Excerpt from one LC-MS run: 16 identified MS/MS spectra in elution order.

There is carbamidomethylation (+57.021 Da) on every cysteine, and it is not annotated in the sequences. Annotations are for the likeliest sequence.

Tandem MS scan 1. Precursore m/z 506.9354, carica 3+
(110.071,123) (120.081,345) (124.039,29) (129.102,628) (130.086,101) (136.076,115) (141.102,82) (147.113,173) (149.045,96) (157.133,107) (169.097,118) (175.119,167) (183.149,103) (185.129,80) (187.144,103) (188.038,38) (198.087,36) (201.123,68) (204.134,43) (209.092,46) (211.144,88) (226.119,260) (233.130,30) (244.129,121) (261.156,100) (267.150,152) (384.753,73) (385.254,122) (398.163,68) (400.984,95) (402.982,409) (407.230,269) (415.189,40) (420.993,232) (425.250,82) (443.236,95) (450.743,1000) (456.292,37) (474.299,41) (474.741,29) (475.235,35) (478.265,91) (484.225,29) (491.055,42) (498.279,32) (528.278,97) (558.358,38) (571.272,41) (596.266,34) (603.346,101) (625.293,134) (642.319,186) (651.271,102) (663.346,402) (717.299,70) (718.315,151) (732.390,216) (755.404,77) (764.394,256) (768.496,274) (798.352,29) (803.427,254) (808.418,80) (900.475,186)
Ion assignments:
* 129.102 = y1-H2O
* 663.346 = y6
* 407.230 = y3
* 226.119 = b2-H2O
* 764.394 = y7
* 642.319 = b6
* 147.113 = y1
* 625.293 = b6-NH3
* 244.129 = b2
* 136.076 = imm Y
* 130.086 = y1-NH3
* 528.278 = b5
* 478.265 = y4
* 755.404 = b7
* 398.163 = b4-NH3
* 415.189 = b4
Candidates:
1. KDGNLNLTGQAPYK - very strong

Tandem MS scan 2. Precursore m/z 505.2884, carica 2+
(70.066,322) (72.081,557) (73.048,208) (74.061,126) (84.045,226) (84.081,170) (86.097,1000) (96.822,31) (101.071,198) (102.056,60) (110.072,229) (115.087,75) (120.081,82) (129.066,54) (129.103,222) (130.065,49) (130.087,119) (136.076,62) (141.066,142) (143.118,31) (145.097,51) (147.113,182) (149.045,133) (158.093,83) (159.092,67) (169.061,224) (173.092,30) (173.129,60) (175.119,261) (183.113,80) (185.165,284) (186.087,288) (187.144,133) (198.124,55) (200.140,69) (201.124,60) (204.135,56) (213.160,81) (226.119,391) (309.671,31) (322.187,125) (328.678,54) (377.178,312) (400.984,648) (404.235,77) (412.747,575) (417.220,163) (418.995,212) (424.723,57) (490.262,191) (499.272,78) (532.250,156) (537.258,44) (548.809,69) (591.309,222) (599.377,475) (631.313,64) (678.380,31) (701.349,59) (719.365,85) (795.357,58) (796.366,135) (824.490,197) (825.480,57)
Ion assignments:
* 86.097 = imm L/I
* 412.747 = y7++
* 599.377 = y5
* 70.066 = imm P
* 186.087 = b2
* 84.045 = imm E-H2O
* 169.061 = b2-NH3
* 129.103 = y1-H2O
* 101.071 = imm Q
* 824.490 = y7
* 147.113 = y1
* 84.081 = imm K-NH3
* 130.087 = y1-NH3
* 158.093 = a2
* 404.235 = y7-NH3++
* 102.056 = imm E
* 678.380 = internal-PQPELL
Candidates:
1. ANPQPELLK - strong

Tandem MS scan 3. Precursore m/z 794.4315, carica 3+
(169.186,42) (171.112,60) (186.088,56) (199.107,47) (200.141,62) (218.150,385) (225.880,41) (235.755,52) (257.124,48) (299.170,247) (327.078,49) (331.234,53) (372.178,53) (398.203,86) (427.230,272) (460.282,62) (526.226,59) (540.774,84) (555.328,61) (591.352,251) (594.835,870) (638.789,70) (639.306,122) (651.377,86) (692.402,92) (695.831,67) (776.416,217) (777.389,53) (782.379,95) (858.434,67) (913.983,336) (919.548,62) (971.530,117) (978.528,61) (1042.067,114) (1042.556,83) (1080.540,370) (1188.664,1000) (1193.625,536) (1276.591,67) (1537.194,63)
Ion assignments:
* 1188.664 = y11
* 594.835 = y11++
* 1193.625 = b13
* 218.150 = y2
* 1080.540 = b12
* 913.983 = y18++
* 427.230 = b5
* 591.352 = y5
* 299.170 = b3
* 1042.067 = y21++
* 692.402 = y6
* 398.203 = internal-PGDK
* 651.377 = y12++
* 540.774 = b12++
* 200.141 = y2-H2O
* 919.548 = y8
* 460.282 = y8++
* 555.328 = b6
* 171.112 = b2
* 526.226 = internal-PGEGGQ
* 186.088 = internal-QG
* 331.234 = y3
* 257.124 = internal-AQG
* 199.107 = internal-TP
Candidates:
1. VAQGAKPGEGGQLPGDKVTPYIAK - strong

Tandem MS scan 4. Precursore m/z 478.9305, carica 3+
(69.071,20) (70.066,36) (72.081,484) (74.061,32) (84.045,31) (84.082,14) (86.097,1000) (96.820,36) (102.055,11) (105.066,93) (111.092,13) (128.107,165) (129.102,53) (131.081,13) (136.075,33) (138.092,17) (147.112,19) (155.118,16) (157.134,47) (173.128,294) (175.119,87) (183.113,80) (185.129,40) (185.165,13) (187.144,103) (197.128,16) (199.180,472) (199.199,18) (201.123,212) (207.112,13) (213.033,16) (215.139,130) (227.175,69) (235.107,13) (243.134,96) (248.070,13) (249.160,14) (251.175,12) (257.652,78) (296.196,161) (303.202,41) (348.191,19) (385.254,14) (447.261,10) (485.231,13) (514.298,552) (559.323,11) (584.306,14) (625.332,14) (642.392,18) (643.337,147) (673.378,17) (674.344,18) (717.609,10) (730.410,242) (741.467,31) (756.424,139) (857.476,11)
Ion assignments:
* 86.097 = imm L/I
* 514.298 = y4
* 72.081 = imm V
* 175.119 = y1
* 257.652 = y4++
* 70.066 = imm P
* 136.075 = imm Y
* 741.467 = y6
* 84.045 = imm E-H2O
* 348.191 = internal-AYL
* 642.392 = y5
* 385.254 = y3
* 84.082 = imm K-NH3
* 248.070 = b2
* 207.112 = internal-AY-CO
* 235.107 = internal-AY
* 102.055 = imm E
* 447.261 = internal-AYLV
Candidates:
1. SCAYLVVKEPLR - strong

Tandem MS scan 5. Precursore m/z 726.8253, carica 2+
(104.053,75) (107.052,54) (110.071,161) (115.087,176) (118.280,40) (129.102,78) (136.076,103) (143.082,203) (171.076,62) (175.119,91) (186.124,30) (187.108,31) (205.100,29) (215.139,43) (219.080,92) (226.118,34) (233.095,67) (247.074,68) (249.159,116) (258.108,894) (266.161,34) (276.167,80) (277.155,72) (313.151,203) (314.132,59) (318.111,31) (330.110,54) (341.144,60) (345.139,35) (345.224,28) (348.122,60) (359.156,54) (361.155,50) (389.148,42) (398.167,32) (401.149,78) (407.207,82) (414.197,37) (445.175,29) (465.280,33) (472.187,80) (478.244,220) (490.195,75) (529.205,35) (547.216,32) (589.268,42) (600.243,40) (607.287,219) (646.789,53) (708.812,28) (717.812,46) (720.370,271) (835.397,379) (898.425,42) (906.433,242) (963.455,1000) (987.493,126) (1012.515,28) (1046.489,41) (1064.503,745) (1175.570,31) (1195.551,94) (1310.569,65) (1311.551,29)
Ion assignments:
* 963.455 = y9
* 258.108 = b3
* 1064.503 = y10
* 835.397 = y7
* 720.370 = y6
* 906.433 = y8
* 478.244 = y4
* 607.287 = y5
* 143.082 = b2
* 115.087 = a2
* 1195.551 = y11
* 219.080 = internal-DM-CO
* 175.119 = y1
* 407.207 = y3
* 276.167 = y2
* 472.187 = b5-H2O
* 490.195 = b5
* 104.053 = imm M
* 247.074 = internal-DM
* 233.095 = internal-MT
* 1310.569 = y12
* 348.122 = internal-DMT
* 330.110 = internal-DMT-H2O
* 646.789 = y12-H2O++
* 361.155 = a4
* 389.148 = b4
* 1046.489 = y10-H2O
* 600.243 = b7-H2O
* 345.139 = internal-TGAD
* 529.205 = b6-H2O
* 547.216 = b6
* 318.111 = internal-ADM
* 205.100 = internal-MT-CO
Candidates:
1. AADMTGADIEAMTR - very strong

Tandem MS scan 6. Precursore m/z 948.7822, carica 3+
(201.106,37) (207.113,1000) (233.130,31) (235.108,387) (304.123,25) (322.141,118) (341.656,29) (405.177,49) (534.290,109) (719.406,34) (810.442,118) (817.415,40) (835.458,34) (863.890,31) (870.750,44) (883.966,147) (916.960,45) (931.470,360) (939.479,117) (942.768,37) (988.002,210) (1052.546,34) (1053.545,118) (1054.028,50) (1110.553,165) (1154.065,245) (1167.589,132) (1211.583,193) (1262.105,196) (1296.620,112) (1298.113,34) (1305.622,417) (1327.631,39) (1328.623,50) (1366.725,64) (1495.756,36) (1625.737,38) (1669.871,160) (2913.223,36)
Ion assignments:
* 207.113 = a2
* 1305.622 = y24++
* 235.108 = b2
* 931.470 = y17++
* 1154.065 = y21++
* 988.002 = y18++
* 1262.105 = y23++
* 1211.583 = y22++
* 1110.553 = y20++
* 1167.589 = y10
* 322.141 = b3
* 810.442 = y7
* 939.479 = y8
* 1296.620 = y24-H2O++
* 534.290 = y5
* 1366.725 = y12
* 405.177 = b4-H2O
* 870.750 = y24+++
* 1495.756 = y13
Candidates:
1. AYSTDSNMLGATHEAKDLEYLNSSVK - very strong

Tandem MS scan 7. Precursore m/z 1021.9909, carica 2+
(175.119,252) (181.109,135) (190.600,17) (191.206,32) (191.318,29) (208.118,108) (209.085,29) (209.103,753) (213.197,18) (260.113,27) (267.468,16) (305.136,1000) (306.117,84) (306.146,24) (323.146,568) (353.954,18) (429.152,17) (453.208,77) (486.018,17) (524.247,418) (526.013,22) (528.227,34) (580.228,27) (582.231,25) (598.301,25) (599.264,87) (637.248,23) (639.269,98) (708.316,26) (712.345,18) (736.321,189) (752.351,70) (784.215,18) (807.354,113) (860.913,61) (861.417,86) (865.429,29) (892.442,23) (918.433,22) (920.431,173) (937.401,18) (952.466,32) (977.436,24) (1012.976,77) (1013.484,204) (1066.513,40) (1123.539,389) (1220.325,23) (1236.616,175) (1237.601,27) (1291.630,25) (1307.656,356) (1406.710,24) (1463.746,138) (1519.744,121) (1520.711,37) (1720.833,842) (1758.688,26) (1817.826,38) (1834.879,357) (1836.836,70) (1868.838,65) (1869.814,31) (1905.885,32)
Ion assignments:
* 305.136 = b3-H2O
* 1720.833 = y16
* 209.103 = b2
* 323.146 = b3
* 524.247 = y4
* 1123.539 = y10
* 1834.879 = y17
* 1307.656 = y12
* 175.119 = y1
* 1013.484 = precursor-NH3++
* 736.321 = b7
* 1236.616 = y11
* 920.431 = b9
* 1463.746 = y14
* 181.109 = a2
* 1519.744 = b15
* 807.354 = b8
* 639.269 = y5
* 861.417 = y16++ isotope
* 306.117 = b3-NH3
* 453.208 = y3
* 1012.976 = precursor-H2O++
* 752.351 = y6
* 1868.838 = b18
* 860.913 = y16++
* 1066.513 = y9
* 1817.826 = y17-NH3
* 1905.885 = y18
* 952.466 = y8
* 865.429 = y7
* 580.228 = b5
* 1291.630 = b13
* 598.301 = internal-PCGVAI
* 1406.710 = y13
* 637.248 = b6
* 892.442 = a9
* 429.152 = internal-NPCG
Candidates:
1. HANPCGVAIGNSILDAYDR - very strong

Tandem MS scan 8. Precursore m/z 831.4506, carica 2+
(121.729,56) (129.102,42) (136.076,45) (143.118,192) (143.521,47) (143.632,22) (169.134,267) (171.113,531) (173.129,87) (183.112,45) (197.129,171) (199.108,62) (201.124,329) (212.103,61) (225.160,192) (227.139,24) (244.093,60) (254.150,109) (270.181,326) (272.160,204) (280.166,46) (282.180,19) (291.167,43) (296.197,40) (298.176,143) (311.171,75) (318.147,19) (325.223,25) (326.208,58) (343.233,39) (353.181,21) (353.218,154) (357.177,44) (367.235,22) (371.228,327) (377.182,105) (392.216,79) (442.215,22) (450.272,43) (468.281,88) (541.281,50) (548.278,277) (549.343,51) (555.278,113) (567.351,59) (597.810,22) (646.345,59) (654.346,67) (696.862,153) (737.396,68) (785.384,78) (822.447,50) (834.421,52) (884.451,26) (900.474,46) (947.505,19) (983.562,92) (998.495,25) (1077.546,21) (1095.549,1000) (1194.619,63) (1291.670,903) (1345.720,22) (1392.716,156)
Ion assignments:
* 1095.549 = y10
* 1291.670 = y12
* 171.113 = b2
* 201.124 = internal-VT
* 371.228 = b4
* 270.181 = b3
* 548.278 = y10++
* 169.134 = internal-PV-CO
* 272.160 = internal-AVT
* 143.118 = a2
* 197.129 = internal-PV
* 1392.716 = y13
* 353.218 = b4-H2O
* 696.862 = y13++
* 298.176 = internal-VTP
* 555.278 = y5
* 254.150 = internal-AVT-H2O
* 468.281 = b5
* 173.129 = internal-VT-CO
* 392.216 = y4
* 785.384 = y7
* 311.171 = internal-VPN
* 737.396 = y14-H2O++
* 654.346 = y6
* 1194.619 = y11
* 199.108 = internal-TP
* 212.103 = internal-PN
* 567.351 = b6
* 646.345 = y12++
* 549.343 = b6-H2O
* 822.447 = precursor-H2O++
* 541.281 = internal-PNVMV
* 280.166 = internal-VTP-H2O
* 136.076 = imm Y
* 183.112 = internal-VT-H2O
* 291.167 = y3
* 450.272 = b5-H2O
* 129.102 = y1-H2O
* 343.233 = a4
* 884.451 = y8
* 998.495 = y9
* 597.810 = y11++
* 1077.546 = y10-H2O
Candidates:
1. VAVTPVPNVMVYTSGK - very strong

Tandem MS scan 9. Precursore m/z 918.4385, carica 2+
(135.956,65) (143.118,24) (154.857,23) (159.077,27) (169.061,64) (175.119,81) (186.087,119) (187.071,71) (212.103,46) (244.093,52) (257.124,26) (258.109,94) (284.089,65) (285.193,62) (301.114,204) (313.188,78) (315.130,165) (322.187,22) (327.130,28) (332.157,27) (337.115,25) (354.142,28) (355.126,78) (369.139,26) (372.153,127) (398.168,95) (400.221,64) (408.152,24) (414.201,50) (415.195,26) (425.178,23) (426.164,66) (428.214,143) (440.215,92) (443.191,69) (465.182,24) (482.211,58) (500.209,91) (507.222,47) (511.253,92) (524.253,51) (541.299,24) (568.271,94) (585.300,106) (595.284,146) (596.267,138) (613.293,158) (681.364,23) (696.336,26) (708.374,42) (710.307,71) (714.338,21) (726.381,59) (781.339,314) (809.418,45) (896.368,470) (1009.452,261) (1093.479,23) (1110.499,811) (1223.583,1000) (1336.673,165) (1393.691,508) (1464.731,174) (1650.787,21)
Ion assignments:
* 1223.583 = y10
* 1110.499 = y9
* 1393.691 = y12
* 896.368 = y7
* 781.339 = y6
* 1009.452 = y8
* 301.114 = b3
* 1464.731 = y13
* 1336.673 = y11
* 315.130 = internal-QDA
* 613.293 = b7
* 595.284 = b7-H2O
* 596.267 = y4
* 372.153 = b4
* 186.087 = b2
* 585.300 = a7
* 258.109 = internal-DAA
* 500.209 = b6
* 175.119 = y1
* 313.188 = internal-AAGI
* 355.126 = b4-NH3
* 710.307 = y5
* 187.071 = internal-DA
* 443.191 = b5
* 426.164 = b5-NH3
* 284.089 = b3-NH3
* 169.061 = b2-NH3
* 726.381 = b8
* 482.211 = y3
* 244.093 = internal-QD
* 414.201 = internal-IDAN
* 809.418 = b9-H2O
* 708.374 = b8-H2O
* 354.142 = b4-H2O
* 159.077 = internal-DA-CO
* 415.195 = a5
* 1093.479 = y9-NH3
* 425.178 = b5-H2O
* 322.187 = y2
* 1650.787 = y15
Candidates:
1. GQDAAGIITIDANNCFR - very strong

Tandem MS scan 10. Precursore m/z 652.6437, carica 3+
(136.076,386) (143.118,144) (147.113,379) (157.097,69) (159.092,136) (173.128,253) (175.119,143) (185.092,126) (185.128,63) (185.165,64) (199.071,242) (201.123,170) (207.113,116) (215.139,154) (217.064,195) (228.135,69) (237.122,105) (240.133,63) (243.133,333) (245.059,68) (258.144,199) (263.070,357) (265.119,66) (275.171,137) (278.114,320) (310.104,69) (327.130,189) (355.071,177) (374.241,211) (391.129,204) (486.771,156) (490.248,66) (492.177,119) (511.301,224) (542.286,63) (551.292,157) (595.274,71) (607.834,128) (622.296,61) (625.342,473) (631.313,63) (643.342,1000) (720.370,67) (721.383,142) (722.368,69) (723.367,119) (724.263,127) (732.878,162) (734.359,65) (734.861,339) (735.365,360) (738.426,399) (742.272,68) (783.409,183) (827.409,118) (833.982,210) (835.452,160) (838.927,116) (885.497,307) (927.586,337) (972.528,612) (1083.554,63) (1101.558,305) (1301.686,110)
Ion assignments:
* 972.528 = y8
* 625.342 = y5
* 738.426 = y6
* 136.076 = imm Y
* 147.113 = y1
* 263.070 = b2
* 243.133 = internal-LE
* 885.497 = y7
* 173.128 = internal-SL-CO
* 199.071 = b2-CH4SO
* 511.301 = y4
* 374.241 = y3
* 391.129 = b3
* 258.144 = y2-NH3
* 327.130 = b3-CH4SO
* 783.409 = y13++
* 201.123 = internal-SL
* 732.878 = y12++
* 551.292 = y9++
* 486.771 = y8++
* 215.139 = internal-LE-CO
* 275.171 = y2
* 607.834 = y10++
* 724.263 = b6-H2O
* 492.177 = b4
* 838.927 = y14-NH3++
* 1301.686 = y11
* 237.122 = internal-TY-CO
* 228.135 = internal-LN
* 742.272 = b6
* 245.059 = b2-H2O
* 265.119 = internal-TY
* 1083.554 = y9-H2O
* 631.313 = precursor-CH4SO+++
* 542.286 = y9-H2O++
Candidates:
1. M[Oxidation]DQTYSLESFLNHVQK - very strong

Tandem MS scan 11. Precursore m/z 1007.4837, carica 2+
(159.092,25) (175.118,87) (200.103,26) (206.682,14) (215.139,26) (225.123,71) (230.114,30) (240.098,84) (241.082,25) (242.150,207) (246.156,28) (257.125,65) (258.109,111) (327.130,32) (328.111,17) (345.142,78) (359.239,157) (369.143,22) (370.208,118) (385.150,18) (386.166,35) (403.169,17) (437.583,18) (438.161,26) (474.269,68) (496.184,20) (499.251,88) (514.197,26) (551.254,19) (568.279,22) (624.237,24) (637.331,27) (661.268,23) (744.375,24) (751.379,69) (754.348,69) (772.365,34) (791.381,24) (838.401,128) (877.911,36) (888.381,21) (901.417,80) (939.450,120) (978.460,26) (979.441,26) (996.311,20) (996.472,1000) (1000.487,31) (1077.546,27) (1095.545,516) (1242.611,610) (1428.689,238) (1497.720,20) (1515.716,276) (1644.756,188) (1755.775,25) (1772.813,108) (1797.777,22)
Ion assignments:
* 996.472 = y9
* 1242.611 = y11
* 1095.545 = y10
* 1515.716 = y13
* 1428.689 = y12
* 242.150 = b2
* 1644.756 = y14
* 359.239 = y3
* 838.401 = y7
* 939.450 = y8
* 370.208 = b3
* 258.109 = internal-QE
* 1772.813 = y15
* 499.251 = b4
* 175.118 = y1
* 240.098 = internal-QE-H2O
* 901.417 = b7-H2O
* 345.142 = internal-QES
* 225.123 = b2-NH3
* 751.379 = y6
* 754.348 = b6-H2O
* 474.269 = y4
* 257.125 = internal-QQ
* 877.911 = y15-H2O++
* 386.166 = internal-QQE
* 772.365 = b6
* 327.130 = internal-QES-H2O
* 1000.487 = b8-H2O
* 230.114 = internal-QE-CO
* 246.156 = y2
* 637.331 = y5
* 979.441 = y9-NH3
* 978.460 = y9-H2O
* 1755.775 = y15-NH3
* 159.092 = imm W
* 568.279 = b5-H2O
* 1497.720 = y13-H2O
Candidates:
1. LQQESWFVGTSNYDLAR - very strong

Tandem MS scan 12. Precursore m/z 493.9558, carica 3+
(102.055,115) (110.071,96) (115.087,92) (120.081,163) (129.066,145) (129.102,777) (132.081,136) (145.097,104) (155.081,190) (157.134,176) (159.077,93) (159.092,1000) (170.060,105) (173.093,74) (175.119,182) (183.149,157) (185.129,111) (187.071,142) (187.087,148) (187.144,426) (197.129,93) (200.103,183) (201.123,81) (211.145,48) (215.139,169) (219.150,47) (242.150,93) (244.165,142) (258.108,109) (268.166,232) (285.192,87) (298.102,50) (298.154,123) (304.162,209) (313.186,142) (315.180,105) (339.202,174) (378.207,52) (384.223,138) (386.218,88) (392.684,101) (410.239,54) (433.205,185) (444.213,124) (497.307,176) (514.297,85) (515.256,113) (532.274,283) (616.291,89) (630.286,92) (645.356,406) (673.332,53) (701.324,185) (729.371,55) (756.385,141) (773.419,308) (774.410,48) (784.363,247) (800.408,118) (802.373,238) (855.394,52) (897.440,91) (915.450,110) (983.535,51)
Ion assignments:
* 645.356 = y5
* 773.419 = y6
* 532.274 = y4
* 304.162 = y2
* 433.205 = y3
* 200.103 = b3
* 175.119 = y1
* 497.307 = b6
* 339.202 = internal-PIQ
* 129.066 = b2
* 313.186 = b4
* 756.385 = y6-NH3
* 102.055 = imm E
* 242.150 = internal-GAL
* 285.192 = a4
* 410.239 = internal-APIQ
* 378.207 = y6-H2O++
Candidates:
1. AGALIAPIQIVEER - very strong

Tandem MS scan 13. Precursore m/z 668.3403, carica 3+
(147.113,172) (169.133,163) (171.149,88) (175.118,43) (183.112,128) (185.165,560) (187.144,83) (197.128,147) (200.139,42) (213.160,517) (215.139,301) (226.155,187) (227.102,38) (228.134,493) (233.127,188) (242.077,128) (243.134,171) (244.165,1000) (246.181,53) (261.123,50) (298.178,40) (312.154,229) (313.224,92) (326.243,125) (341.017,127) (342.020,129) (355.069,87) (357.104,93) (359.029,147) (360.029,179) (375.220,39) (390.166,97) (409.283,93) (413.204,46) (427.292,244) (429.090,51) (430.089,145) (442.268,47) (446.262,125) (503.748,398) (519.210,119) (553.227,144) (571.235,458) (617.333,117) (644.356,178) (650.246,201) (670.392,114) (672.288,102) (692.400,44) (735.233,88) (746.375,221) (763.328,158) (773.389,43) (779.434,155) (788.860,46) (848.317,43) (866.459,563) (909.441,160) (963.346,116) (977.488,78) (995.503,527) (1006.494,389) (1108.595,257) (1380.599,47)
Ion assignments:
* 244.165 = y2
* 185.165 = a2
* 213.160 = b2
* 571.235 = internal-PVDGSD
* 503.748 = y8++
* 1006.494 = y8
* 427.292 = b4
* 312.154 = internal-PVD
* 746.375 = y6
* 650.246 = internal-PYEEM
* 226.155 = y2-H2O
* 147.113 = y1
* 909.441 = y7
* 763.328 = internal-PYEEMI
* 326.243 = b3
* 519.210 = internal-PYEE
* 617.333 = y5
* 390.166 = internal-PYE
* 409.283 = b4-H2O
* 1380.599 = y12
* 413.204 = internal-TPVD
* 788.860 = y14++
* 298.178 = internal-TPV
Candidates:
1. LVITPVDGSDPYEEMIPK - very strong

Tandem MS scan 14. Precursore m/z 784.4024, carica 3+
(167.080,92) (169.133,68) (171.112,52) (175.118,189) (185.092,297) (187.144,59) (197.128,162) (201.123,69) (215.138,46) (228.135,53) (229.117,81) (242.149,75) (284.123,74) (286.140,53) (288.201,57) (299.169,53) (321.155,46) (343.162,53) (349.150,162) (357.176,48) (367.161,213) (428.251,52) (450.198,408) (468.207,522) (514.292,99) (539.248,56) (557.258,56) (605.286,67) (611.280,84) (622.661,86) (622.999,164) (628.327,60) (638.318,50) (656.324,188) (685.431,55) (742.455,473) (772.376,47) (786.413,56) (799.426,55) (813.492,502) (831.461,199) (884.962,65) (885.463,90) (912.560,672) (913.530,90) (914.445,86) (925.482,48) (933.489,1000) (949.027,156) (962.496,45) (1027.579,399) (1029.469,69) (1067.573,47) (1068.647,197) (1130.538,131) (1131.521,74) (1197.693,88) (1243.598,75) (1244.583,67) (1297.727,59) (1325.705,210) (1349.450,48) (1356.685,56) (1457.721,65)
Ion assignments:
* 933.489 = y16++
* 468.207 = b5-H2O
* 367.161 = b4-H2O
* 175.118 = y1
* 885.463 = y15++ isotope
* 914.445 = y7
* 1243.598 = y10
* 284.123 = b3
* 1029.469 = y8
* 884.962 = y15++
* 1457.721 = y12
* 288.201 = y2
* 1356.685 = y11
* 799.426 = y6
Candidates:
1. [Gln->pyro-Glu]-QATTTPPTLTLITDDSHWTLR - very strong

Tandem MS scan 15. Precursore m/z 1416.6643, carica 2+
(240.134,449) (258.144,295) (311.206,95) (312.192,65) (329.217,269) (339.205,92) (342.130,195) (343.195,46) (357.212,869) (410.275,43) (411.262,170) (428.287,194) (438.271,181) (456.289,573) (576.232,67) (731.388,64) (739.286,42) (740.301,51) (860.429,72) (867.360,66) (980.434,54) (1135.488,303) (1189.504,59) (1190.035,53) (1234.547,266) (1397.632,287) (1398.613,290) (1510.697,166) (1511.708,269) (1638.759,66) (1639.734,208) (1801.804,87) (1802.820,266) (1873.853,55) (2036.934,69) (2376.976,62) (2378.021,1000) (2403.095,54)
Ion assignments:
* 357.212 = b4
* 456.289 = b5
* 240.134 = b3-H2O
* 1135.488 = y10
* 258.144 = b3
* 1397.632 = y12
* 329.217 = a4
* 1511.708 = y13 isotope
* 1234.547 = y11
* 342.130 = internal-PED
* 428.287 = a5
* 438.271 = b5-H2O
* 1510.697 = y13
* 339.205 = b4-H2O
* 1801.804 = y15
* 860.429 = y8
* 576.232 = internal-PEDYA
* 1638.759 = y14
* 731.388 = y7
Candidates:
1. GSLVVPEDYAYQLYVCDESGMPALR - strong

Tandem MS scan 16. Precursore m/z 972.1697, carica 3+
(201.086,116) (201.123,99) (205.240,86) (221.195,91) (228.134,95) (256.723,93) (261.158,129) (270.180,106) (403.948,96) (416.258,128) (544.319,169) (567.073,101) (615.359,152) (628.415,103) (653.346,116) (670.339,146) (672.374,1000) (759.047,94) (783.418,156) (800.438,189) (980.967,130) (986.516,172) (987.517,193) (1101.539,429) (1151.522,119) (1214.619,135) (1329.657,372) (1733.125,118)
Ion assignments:
* 672.374 = y6
* 1101.539 = y9
* 1329.657 = y11
* 987.517 = y8 isotope
* 800.438 = y7
* 986.516 = y8
* 544.319 = y4
* 783.418 = b7
* 615.359 = y5
* 670.339 = b6
* 1214.619 = y10
* 261.158 = internal-FL
* 416.258 = y3
* 201.086 = b2
* 228.134 = internal-QV
Candidates:
1. EAIEQVLATGVDVFLDIDWQGAQQIR - strong

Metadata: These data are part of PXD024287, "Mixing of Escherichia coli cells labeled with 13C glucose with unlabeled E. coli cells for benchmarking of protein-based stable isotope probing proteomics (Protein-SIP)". Species: Escherichia coli. Benchmark for protein-based stable isotope probing (Protein-SIP) algorithms. Escherichia coli was grown to near-complete labeling on M9 glucose in which 1% or 10% of the glucose was single-carbon (13C2) or fully labeled (13C1-6) 13C glucose, in triplicate cultures. Labeled cells were then mixed with unlabeled cells at fixed ratios (50% to 99% unlabeled) to test quantification of partial labeling. For digestion, trypsin was used. Data were collected with HCD fragmentation on Q Exactive Plus.